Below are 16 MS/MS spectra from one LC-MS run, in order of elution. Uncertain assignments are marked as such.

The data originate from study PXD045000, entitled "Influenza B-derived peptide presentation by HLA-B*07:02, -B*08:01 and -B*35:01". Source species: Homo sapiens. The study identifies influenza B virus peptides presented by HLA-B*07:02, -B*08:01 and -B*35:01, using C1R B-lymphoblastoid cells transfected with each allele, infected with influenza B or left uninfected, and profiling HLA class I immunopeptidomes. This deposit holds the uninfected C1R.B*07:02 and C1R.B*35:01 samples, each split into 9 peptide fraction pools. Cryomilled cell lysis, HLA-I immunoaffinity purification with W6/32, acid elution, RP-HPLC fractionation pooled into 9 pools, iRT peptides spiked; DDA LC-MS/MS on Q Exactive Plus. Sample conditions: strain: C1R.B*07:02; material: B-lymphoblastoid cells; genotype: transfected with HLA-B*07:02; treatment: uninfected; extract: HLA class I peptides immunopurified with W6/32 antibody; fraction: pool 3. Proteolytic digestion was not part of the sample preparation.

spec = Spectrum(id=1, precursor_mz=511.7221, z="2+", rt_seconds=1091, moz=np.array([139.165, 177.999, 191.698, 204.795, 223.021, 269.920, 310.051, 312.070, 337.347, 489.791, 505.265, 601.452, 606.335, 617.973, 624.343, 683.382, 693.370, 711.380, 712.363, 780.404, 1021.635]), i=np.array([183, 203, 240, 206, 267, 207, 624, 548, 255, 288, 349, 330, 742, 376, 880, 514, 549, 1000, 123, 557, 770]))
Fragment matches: [(312.070, "y3+ +CCS"), (711.380, "b10+"), (693.370, "b10-H2O+"), (683.382, "a10+")]
Suggested sequence: GVGGAVGVGGCCS (very low)
Observed mass: 1021.430 Da

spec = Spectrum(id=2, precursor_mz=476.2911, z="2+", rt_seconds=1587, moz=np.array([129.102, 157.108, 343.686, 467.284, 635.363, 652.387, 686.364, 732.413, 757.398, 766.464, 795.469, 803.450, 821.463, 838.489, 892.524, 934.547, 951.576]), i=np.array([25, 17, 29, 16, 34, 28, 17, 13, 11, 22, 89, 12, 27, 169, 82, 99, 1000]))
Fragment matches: [(795.469, "y7+"), (652.387, "b5+"), (635.363, "b5-NH3+"), (732.413, "b6-NH3+"), (803.450, "b7-NH3+"), (467.284, "p-H2O++"), (951.576, "p+")]
Suggested sequence: RPLERPAL (fairly high)
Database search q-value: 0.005 | Protein match: PHD finger protein 20-like protein 1 (PHF20L1, A8MW92) | Protein positions: 66-73 | Observed mass: 950.568 Da

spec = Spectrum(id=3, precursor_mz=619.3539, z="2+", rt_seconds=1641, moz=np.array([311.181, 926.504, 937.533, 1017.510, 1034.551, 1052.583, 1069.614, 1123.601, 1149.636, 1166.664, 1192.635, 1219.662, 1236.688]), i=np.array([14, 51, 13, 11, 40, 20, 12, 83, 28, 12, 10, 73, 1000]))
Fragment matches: [(1069.614, "y9+"), (1166.664, "y10+ +P"), (1052.583, "y9-NH3+"), (1149.636, "y10-NH3+")]
Suggested sequence: APPSQERLRAL (low)
Observed mass: 1236.693 Da

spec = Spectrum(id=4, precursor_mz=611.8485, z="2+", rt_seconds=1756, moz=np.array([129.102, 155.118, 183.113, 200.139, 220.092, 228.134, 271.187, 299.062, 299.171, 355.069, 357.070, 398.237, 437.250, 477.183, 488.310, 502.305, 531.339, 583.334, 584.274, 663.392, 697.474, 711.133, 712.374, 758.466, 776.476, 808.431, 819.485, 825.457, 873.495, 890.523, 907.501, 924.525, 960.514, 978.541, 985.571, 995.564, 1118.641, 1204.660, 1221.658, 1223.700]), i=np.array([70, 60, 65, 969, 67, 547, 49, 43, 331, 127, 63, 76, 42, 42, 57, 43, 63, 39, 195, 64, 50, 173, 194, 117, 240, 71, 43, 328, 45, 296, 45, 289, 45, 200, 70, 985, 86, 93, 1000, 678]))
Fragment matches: [(220.092, "y2+ +NS"), (584.274, "y5+ +HNL"), (712.374, "y6+ +K"), (825.457, "y7+ +L"), (924.525, "y8+ +V"), (995.564, "y9+ +A"), (228.134, "b2+ +NI"), (299.171, "b3+ +A"), (398.237, "b4+ +V"), (776.476, "b7+ +LKH"), (890.523, "b8+ +N"), (502.305, "b9++ +L"), (808.431, "y7-NH3+"), (907.501, "y8-NH3+"), (978.541, "y9-NH3+"), (758.466, "b7-H2O+"), (873.495, "b8-NH3+"), (437.250, "b8-NH3++"), (200.139, "a2+")]
Suggested sequence: NIAVLKHNLNS (high)
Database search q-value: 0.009 | Protein match: HLA class II histocompatibility antigen, DQ alpha 1 chain (HLA-DQA1, P01909) | Protein positions: 87-97 | Observed mass: 1221.682 Da

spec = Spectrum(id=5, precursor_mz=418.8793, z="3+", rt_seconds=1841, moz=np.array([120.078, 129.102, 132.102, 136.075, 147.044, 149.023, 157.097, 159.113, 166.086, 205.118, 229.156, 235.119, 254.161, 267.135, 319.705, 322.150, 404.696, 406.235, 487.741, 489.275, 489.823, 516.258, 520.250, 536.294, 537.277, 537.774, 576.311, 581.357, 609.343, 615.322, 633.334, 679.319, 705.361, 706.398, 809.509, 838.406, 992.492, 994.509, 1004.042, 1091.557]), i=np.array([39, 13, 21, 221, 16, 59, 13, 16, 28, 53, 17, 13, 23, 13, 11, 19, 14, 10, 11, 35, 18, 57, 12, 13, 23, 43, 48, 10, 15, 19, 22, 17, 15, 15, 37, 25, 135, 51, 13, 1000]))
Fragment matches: [(205.118, "y2+ +SV"), (489.275, "y5+ +AGR"), (576.311, "y6+ +S"), (838.406, "y8+ +FD"), (994.509, "y9+ +R"), (1091.557, "y10+ +P"), (679.319, "b5+"), (537.277, "y10-H2O++"), (537.774, "y10-NH3++"), (254.161, "int(PR)"), (516.258, "int(PRFD)"), (120.078, "imm. F"), (136.075, "imm. Y")]
Suggested sequence: YPRFDSAGRSV (fairly high)
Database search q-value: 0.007 | Protein match: Hyaluronidase-2 (HYAL2, Q12891) | Protein positions: 86-96 | Observed mass: 1253.616 Da

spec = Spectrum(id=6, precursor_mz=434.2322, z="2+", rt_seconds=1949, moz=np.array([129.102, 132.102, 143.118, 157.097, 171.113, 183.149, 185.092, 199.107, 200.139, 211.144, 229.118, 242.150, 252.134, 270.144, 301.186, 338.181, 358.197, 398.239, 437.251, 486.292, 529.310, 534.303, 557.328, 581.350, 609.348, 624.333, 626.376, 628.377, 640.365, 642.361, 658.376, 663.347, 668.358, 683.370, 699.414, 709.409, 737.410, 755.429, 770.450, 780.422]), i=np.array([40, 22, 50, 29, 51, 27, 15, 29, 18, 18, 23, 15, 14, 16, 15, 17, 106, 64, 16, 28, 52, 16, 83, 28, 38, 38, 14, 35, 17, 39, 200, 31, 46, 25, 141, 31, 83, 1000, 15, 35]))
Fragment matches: none made
Suggested sequence: no confident match
Observed mass: 866.450 Da

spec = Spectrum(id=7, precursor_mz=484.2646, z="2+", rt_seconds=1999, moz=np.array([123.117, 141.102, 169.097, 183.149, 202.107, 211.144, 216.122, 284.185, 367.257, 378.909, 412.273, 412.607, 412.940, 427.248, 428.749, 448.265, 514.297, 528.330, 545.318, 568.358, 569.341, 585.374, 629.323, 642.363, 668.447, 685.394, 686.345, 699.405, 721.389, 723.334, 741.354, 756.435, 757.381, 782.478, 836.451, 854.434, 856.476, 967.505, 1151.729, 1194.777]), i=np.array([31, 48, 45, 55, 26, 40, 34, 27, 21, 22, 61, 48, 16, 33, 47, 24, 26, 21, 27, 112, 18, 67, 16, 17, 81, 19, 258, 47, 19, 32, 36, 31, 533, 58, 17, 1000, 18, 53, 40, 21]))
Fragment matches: [(514.297, "y4+"), (686.345, "y6+ +DG"), (757.381, "y7+ +A"), (854.434, "y8+ +P"), (211.144, "b2+ +LP"), (183.149, "a2+"), (141.102, "int(PA-CO)"), (169.097, "int(PA)")]
Suggested sequence: LPADGPERL (fairly high)
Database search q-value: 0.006 | Protein match: Trinucleotide repeat-containing gene 18 protein (TNRC18, O15417) | Protein positions: 1116-1124 | Observed mass: 966.515 Da

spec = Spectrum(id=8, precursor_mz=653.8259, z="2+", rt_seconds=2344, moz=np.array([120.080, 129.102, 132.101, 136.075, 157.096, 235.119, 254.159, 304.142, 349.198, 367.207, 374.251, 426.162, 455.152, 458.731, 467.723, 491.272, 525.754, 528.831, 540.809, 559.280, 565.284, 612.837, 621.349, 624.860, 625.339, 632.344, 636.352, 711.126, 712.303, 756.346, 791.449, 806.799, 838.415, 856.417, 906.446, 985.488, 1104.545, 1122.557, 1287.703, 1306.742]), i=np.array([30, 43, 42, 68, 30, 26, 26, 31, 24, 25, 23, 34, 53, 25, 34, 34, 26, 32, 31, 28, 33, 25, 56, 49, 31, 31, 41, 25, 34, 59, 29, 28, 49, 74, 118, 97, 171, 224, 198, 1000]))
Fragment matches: none made
Suggested sequence: no reliable match
Observed mass: 1305.637 Da

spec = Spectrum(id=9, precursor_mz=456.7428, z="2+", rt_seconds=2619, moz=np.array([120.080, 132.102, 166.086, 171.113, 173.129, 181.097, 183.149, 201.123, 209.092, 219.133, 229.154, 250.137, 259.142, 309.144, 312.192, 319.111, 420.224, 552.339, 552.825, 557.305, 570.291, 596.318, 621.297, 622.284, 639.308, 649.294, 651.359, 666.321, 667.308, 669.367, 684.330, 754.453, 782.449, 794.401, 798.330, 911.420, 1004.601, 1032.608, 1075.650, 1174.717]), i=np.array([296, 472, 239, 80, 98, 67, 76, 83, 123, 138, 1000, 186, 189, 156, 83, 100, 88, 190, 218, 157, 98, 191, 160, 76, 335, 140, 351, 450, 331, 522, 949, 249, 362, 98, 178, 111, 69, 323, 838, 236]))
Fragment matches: [(132.102, "y1+ +L"), (229.154, "y2+ +P"), (312.192, "b3+ +TPL"), (570.291, "b6+ +NGS"), (684.330, "b7+ +N"), (794.401, "y8-NH3+"), (181.097, "b2-H2O+"), (666.321, "b7-H2O+"), (667.308, "b7-NH3+"), (171.113, "a2+")]
Suggested sequence: TPLNGSNPL (fairly high)
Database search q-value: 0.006 | Protein match: Proline and serine-rich protein 1 (PROSER1, Q86XN7) | Protein positions: 668-676 | Observed mass: 911.471 Da

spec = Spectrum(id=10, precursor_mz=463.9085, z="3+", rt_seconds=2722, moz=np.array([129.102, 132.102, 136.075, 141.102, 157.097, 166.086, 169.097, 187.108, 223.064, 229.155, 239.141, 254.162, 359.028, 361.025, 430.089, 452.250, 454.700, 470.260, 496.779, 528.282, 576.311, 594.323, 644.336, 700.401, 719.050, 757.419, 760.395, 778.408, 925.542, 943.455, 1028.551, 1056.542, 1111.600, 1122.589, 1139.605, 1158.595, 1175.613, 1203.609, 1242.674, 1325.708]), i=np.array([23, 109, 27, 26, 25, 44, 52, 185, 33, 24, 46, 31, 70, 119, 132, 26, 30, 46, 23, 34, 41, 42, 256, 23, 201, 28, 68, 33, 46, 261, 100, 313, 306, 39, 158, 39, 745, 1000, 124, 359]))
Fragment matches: [(187.108, "y2+ +PA"), (1242.674, "y10+"), (943.455, "b7+"), (1056.542, "b8+ +L"), (1203.609, "b9+ +F"), (169.097, "y2-H2O+"), (1139.605, "b9-CH4SO+"), (1028.551, "a8+"), (1175.613, "a9+")]
Suggested sequence: M(ox)PRWAERLFPA (medium)
Observed mass: 1388.704 Da

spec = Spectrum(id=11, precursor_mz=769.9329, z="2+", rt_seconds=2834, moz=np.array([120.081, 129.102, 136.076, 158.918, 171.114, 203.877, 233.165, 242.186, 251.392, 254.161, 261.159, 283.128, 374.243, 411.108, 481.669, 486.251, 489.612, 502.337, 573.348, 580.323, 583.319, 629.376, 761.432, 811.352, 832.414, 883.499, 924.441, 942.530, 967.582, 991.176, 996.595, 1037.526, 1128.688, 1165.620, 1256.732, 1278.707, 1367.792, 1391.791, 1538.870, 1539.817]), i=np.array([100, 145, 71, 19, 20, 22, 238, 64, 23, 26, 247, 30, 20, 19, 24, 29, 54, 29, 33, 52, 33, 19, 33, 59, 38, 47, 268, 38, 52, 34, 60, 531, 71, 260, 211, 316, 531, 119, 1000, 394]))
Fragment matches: [(283.128, "y2+ +YT"), (811.352, "y6+"), (924.441, "y7+ +I"), (1037.526, "y8+ +I"), (1165.620, "y9+ +K"), (583.319, "y9++"), (1278.707, "y10+ +I"), (1391.791, "y11+ +I"), (261.159, "b2+ +FI"), (374.243, "b3+ +I"), (502.337, "b4+ +K"), (1128.688, "b9+"), (1256.732, "b10+ +Q"), (233.165, "a2+"), (242.186, "int(IK)"), (120.081, "imm. F"), (136.076, "imm. Y")]
Suggested sequence: FIIKIIRDEQYT (high)
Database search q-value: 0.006 | Protein match: Leucyl-cystinyl aminopeptidase (LNPEP, Q9UIQ6) | Protein positions: 315-326 | Observed mass: 1537.851 Da

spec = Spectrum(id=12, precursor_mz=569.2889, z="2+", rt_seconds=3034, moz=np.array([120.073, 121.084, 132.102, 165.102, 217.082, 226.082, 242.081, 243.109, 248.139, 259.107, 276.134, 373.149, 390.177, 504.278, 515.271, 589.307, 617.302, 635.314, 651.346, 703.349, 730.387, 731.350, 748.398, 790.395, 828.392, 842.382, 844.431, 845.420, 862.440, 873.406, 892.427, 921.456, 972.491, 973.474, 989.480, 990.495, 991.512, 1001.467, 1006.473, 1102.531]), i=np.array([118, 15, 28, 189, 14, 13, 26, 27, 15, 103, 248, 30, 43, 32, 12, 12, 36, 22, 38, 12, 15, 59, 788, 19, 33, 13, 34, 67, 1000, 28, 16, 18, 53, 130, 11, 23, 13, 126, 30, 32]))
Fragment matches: [(132.102, "y1+ +L"), (504.278, "y4+ +RSE"), (651.346, "y5+ +F"), (748.398, "y6+ +P"), (862.440, "y7+ +N"), (990.495, "y8+ +Q"), (276.134, "b2+ +FQ"), (390.177, "b3+ +N"), (790.395, "b6+ +PFR"), (1006.473, "b8+ +SE"), (730.387, "y6-H2O+"), (844.431, "y7-H2O+"), (845.420, "y7-NH3+"), (972.491, "y8-H2O+"), (973.474, "y8-NH3+"), (259.107, "b2-NH3+"), (373.149, "b3-NH3+"), (248.139, "a2+"), (217.082, "int(SE)"), (243.109, "int(QN)"), (515.271, "int(NPFR)"), (617.302, "int(PFRSE)")]
Suggested sequence: FQNPFRSEL (high)
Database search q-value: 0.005 | Protein match: DNA repair protein XRCC1 (XRCC1, P18887) | Protein positions: 330-338 | Observed mass: 1136.563 Da

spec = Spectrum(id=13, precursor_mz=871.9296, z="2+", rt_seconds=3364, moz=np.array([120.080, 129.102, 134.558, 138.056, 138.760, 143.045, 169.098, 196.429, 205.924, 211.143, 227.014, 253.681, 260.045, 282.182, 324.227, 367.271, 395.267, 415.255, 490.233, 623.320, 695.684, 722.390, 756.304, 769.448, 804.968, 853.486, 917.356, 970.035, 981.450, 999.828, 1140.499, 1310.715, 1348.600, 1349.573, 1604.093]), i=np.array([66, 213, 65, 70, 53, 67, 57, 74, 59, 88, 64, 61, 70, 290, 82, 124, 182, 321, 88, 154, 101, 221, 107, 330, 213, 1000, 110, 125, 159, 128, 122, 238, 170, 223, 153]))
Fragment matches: none made
Suggested sequence: not identified
Observed mass: 1741.845 Da

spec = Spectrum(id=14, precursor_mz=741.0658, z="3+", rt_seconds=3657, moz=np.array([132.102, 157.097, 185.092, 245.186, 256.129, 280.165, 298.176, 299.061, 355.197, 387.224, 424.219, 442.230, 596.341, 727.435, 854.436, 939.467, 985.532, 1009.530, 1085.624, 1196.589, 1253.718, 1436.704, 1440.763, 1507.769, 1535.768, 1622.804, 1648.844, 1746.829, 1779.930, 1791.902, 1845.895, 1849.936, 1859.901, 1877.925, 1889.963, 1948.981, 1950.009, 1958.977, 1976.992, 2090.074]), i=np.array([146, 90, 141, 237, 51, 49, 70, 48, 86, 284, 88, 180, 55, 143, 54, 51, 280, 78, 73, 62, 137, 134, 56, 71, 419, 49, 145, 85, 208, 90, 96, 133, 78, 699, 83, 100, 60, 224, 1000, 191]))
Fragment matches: none made
Suggested sequence: unknown
Observed mass: 2220.176 Da

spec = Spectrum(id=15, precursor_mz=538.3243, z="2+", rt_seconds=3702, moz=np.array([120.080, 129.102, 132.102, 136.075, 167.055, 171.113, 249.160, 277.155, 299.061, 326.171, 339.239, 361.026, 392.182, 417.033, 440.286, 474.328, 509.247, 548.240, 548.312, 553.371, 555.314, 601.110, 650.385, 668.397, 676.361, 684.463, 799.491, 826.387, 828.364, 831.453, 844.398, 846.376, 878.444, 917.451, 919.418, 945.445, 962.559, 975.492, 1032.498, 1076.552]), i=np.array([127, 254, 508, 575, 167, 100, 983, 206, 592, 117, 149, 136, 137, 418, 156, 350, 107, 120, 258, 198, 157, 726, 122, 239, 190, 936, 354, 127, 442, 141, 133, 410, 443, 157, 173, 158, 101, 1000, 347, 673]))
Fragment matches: [(132.102, "y1+ +I"), (474.328, "y4+ +TKL"), (684.463, "y6+ +PL"), (799.491, "y7+ +D"), (962.559, "y8+ +Y"), (277.155, "b2+ +LY"), (392.182, "b3+ +D"), (831.453, "b7+"), (249.160, "a2+"), (326.171, "int(DPL)"), (440.286, "int(PLTK)"), (553.371, "int(PLTKL)"), (136.075, "imm. Y")]
Suggested sequence: LYDPLTKLI (high)
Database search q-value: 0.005 | Protein match: Teneurin-3 (TENM3, Q9P273) | Protein positions: 2342-2350 | Observed mass: 1074.634 Da

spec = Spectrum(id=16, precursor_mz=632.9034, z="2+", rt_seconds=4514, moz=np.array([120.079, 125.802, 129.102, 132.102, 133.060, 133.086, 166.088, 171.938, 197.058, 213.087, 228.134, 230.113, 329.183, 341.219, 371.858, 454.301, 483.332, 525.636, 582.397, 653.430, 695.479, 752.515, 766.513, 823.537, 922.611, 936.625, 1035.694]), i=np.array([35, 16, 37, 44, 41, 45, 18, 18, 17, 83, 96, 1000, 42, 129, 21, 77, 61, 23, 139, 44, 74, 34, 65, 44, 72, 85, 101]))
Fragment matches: [(133.060, "y1+ +N"), (230.113, "y2+ +P"), (329.183, "y3+ +V"), (228.134, "b2+ +LN"), (341.219, "b3+ +I"), (454.301, "b4+ +L"), (582.397, "b5+ +K"), (653.430, "b6+ +A"), (766.513, "b7+ +L"), (823.537, "b8+ +G"), (936.625, "b9+ +I"), (1035.694, "b10+ +V"), (213.087, "y2-NH3+")]
Suggested sequence: LNILKALGIVPN (high)
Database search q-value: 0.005 | Protein match: E3 ubiquitin-protein ligase RNF130 (RNF130, Q86XS8) | Protein positions: 306-317 | Observed mass: 1263.792 Da